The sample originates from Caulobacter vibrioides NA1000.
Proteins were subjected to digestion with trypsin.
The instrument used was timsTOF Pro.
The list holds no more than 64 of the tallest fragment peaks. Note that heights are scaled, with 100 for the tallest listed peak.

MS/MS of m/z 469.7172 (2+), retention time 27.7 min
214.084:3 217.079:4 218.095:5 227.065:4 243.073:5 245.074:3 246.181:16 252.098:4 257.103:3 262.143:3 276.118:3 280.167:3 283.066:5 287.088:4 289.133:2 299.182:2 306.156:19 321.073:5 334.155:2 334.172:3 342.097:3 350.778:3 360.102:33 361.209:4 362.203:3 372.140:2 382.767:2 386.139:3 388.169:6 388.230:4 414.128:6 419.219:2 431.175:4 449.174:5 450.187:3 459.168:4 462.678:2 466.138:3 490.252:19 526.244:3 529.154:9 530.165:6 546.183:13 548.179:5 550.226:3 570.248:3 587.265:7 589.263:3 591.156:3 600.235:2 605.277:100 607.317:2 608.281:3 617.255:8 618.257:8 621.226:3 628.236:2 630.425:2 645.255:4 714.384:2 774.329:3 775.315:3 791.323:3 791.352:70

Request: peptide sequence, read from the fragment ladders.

The neutral mass calculated from the precursor m/z 469.7172 and charge 2+ is 937.420 Da.

The y-ion series, read from the C-terminus, with a start of 19.018 (water plus a proton):
y2 246.181: +227.163 = a gap that could be K + V
y3 361.209: +115.028 = D
y4 490.252: +129.043 = E
y5 605.277: +115.025 = D
y6 791.352: +186.075 = W
Between the last y ion and the whole peptide (MH+): 147.08 = F

Series: b; read from: N-terminus; start: a proton (1.007):
b2 334.155: +333.148 = a gap that could be F + W
b3 449.174: +115.019 = D

Partial sequence: FWDED[gap 227.163].

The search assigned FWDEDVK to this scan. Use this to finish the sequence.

The gap of 227.163 is VK, calculated 227.163.
Its calculated mass is 937.418 Da, and the precursor gives 937.420.

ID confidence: almost certain
Peak identities: 227.065 -> DE-H2O internal | 245.074 -> DE internal | 246.181 -> y2 | 306.156 -> a2 | 334.155 -> b2 | 360.102 -> DED internal | 361.209 -> y3 | 431.175 -> b3-H2O | 449.174 -> b3 | 490.252 -> y4 | 546.183 -> WDED internal | 587.265 -> y5-H2O | 605.277 -> y5 | 774.329 -> y6-NH3 | 791.352 -> y6